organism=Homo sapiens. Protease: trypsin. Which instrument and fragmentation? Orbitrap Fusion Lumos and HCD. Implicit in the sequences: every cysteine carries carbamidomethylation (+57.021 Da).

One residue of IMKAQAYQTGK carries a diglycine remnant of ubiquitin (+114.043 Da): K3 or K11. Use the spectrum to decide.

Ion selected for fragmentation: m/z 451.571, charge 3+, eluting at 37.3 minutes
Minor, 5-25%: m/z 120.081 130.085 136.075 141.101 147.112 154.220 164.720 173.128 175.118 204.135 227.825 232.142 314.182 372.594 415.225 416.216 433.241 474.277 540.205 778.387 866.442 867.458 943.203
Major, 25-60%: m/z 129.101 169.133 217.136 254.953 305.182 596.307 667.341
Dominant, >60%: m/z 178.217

Assigned site K3: IMK[+114.0429]AQAYQTGK. The fragment evidence, y3 at 305.182, y5 at 596.307 and y6 at 667.341, agrees with K3 but not with K11.

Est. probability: 0.99
Labelled peaks:
129.101,y1-H2O
130.085,y1-NH3
136.075,Imm-Y
147.112,y1
204.135,y2
217.136,a2
305.182,y3
314.182,internal K[+114.0429]A
415.225,y4-H2O
416.216,y4-NH3
433.241,y4
596.307,y5
667.341,y6
866.442,y8